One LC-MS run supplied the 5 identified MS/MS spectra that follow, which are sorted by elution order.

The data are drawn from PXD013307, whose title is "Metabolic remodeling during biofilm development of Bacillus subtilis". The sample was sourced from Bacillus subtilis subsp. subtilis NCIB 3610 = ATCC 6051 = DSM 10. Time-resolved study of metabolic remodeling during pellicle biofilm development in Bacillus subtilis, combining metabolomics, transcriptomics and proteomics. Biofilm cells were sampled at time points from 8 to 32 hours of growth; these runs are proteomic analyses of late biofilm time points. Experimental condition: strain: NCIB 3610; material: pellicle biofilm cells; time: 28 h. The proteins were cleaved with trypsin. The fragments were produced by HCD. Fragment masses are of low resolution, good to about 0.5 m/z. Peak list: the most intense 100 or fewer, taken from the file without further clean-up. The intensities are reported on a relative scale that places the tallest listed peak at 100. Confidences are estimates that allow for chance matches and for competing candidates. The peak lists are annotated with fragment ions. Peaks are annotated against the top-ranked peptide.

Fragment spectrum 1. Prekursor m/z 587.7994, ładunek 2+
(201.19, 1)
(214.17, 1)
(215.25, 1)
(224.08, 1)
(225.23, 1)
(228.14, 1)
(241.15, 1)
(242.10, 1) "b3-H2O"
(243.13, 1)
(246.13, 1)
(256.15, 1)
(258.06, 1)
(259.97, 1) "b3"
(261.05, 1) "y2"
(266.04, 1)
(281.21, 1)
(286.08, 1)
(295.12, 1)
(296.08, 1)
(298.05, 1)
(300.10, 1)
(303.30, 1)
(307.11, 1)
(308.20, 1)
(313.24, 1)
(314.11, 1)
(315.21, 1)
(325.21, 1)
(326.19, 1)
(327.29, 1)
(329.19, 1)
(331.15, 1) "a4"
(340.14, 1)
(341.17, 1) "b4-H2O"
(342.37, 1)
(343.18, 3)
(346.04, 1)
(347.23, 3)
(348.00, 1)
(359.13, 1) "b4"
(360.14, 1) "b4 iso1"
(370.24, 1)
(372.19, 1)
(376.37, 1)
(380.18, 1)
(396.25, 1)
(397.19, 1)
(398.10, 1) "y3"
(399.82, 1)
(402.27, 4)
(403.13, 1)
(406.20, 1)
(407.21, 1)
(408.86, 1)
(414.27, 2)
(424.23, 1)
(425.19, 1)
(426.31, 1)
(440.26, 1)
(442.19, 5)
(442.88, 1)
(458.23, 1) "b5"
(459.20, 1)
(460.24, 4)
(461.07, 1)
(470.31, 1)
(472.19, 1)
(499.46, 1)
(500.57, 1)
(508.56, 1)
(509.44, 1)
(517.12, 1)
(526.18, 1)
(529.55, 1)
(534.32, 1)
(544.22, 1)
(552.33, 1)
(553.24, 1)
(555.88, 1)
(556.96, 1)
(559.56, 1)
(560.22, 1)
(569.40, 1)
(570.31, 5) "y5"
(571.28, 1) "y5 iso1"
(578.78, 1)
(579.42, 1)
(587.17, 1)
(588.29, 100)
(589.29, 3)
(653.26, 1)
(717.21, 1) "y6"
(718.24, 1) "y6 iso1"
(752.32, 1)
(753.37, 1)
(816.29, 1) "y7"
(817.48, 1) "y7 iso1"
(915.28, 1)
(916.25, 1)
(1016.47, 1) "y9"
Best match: GTTVVM(+15.99)ATHNK, secure, 99%
Formula: C48H83N15O17S
Matched intensity: 8%
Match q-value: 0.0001
Residues whose order the peaks leave open: G1-T2, A7-T8, N10-K11

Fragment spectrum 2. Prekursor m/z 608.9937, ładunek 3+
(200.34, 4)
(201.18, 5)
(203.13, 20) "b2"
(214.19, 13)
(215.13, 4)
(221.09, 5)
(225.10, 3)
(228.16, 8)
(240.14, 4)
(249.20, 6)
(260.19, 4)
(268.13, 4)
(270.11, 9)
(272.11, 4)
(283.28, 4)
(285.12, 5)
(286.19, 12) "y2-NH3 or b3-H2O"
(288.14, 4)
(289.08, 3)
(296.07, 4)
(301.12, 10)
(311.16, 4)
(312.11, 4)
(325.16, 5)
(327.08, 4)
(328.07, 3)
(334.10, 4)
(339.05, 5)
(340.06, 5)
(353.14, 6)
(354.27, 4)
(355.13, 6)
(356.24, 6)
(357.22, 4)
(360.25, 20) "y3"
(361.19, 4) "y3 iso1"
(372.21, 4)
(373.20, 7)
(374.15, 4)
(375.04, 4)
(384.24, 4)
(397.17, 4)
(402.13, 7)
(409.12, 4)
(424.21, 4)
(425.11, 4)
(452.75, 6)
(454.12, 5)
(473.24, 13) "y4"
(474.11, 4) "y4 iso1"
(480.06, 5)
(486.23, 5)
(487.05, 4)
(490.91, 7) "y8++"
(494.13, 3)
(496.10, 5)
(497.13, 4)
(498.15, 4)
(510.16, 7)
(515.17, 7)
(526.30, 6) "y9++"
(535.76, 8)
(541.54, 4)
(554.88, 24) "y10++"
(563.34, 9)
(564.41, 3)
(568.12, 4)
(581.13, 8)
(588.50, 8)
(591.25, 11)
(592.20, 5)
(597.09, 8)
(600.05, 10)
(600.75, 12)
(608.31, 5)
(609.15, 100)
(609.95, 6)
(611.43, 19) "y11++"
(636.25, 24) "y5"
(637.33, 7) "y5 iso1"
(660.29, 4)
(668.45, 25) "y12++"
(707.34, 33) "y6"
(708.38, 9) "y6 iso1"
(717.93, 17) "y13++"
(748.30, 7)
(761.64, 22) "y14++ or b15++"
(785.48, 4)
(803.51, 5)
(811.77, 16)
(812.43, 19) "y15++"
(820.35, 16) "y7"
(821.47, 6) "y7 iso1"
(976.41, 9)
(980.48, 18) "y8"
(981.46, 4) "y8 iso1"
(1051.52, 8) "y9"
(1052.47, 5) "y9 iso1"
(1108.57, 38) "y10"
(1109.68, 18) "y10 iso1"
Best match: TTTSVNLGAC(+57.02)LAYIGKR, secure, 99%
Formula: C78H133N23O25S
Matched intensity: 44%
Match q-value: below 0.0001
Residues whose order the peaks leave open: T3-S4, G15-R17

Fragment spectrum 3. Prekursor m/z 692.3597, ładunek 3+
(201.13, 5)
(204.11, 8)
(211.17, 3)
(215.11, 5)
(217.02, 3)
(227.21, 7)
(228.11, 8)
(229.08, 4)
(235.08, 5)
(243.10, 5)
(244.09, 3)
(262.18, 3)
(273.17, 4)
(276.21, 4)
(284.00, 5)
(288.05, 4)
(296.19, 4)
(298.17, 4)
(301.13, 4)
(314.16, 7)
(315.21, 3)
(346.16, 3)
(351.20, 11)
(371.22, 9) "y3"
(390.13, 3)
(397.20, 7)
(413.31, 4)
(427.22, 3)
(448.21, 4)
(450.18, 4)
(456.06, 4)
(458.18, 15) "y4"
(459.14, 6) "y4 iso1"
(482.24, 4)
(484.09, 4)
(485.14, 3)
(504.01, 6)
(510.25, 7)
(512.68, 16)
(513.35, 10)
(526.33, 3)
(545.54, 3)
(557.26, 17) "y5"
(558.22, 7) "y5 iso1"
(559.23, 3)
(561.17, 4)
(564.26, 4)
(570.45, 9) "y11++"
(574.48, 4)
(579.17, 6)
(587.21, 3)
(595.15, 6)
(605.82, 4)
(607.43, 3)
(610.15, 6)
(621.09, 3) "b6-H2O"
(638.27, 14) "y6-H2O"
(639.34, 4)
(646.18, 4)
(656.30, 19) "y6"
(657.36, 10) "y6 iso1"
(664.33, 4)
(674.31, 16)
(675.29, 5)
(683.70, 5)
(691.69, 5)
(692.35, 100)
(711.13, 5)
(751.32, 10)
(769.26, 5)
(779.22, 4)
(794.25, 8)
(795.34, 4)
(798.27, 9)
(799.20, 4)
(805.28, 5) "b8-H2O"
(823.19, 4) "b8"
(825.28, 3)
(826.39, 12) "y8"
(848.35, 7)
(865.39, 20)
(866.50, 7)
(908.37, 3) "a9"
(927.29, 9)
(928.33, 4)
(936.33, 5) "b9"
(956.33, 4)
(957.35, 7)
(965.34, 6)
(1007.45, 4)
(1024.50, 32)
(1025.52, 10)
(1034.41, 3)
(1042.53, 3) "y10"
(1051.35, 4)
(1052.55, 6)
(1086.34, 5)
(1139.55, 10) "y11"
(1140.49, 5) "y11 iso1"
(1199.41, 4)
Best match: MMGDGFAILPSEGIVVSPVR, secure, 99%
Formula: C92H151N23O27S2
Matched intensity: 22%
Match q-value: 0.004
Residues whose order the peaks leave open: M1-I8, S11-E12, G13-I14, P18-R20

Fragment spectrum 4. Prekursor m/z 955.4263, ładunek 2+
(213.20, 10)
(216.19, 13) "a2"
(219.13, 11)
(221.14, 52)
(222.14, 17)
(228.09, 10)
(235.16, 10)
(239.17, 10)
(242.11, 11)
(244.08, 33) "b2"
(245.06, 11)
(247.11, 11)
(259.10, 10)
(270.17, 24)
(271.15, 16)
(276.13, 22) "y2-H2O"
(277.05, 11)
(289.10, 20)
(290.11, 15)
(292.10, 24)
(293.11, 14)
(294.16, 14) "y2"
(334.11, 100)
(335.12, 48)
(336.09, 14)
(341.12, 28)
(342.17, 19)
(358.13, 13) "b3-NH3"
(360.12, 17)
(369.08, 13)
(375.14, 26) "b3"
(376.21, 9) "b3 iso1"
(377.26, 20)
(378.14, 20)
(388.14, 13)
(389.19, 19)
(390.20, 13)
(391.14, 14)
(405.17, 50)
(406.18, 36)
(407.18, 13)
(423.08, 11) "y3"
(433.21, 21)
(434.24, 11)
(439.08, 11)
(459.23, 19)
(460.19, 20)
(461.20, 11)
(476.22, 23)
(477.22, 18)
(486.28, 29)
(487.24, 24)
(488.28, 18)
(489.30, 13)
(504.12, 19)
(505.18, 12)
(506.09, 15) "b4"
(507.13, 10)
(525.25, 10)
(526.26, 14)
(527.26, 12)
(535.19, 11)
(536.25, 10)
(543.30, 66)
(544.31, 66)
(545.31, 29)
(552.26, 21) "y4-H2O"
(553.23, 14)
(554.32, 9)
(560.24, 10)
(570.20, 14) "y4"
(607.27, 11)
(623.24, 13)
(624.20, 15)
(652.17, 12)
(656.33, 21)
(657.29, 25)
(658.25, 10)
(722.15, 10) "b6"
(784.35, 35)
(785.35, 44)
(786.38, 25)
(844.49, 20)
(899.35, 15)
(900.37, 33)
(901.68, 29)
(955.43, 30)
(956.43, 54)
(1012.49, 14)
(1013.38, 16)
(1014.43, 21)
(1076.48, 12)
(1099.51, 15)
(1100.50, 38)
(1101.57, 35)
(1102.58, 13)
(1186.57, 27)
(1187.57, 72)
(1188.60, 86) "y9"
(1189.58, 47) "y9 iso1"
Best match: NEMMDTITQYIFEM(+15.99)K, secure, 99%
Formula: C82H128N18O28S3
Matched intensity: 15%
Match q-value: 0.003
Residues whose order the peaks leave open: N1-E2, D5-T6, I7-I11, M14-K15

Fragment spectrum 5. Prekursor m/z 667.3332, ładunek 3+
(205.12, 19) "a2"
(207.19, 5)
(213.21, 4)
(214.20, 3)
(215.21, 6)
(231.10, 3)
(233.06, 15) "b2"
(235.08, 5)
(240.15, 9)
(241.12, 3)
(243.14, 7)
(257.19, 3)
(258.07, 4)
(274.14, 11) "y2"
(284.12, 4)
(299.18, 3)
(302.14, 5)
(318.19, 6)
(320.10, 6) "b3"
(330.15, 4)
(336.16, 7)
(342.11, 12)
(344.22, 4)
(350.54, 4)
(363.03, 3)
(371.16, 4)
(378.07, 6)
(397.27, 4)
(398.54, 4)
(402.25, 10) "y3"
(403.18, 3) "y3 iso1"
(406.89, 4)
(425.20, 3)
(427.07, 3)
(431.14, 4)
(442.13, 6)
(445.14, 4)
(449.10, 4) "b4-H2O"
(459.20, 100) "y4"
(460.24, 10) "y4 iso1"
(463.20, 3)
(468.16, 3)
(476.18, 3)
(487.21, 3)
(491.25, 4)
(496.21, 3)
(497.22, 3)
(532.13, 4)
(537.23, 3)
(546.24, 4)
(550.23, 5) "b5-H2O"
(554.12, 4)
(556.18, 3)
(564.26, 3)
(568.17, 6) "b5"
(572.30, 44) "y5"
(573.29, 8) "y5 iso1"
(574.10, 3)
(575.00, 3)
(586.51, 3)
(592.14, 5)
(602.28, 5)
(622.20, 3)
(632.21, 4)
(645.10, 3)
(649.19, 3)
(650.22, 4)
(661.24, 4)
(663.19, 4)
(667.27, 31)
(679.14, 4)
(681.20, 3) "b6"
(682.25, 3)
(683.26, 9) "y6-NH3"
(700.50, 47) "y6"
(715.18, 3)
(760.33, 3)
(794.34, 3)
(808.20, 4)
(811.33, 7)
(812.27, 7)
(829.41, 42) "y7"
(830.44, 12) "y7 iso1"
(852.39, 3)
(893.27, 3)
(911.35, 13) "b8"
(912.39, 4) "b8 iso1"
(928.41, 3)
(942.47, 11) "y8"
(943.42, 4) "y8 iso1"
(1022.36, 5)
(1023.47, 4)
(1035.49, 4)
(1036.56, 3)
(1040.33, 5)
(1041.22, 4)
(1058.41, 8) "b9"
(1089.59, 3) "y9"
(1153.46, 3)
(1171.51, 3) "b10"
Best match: TMSFTLDDFLEQLGQVR, secure, 99%
Formula: C88H138N22O29S
Matched intensity: 54%
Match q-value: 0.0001
Residues whose order the peaks leave open: T1-M2, F4-T5, V16-R17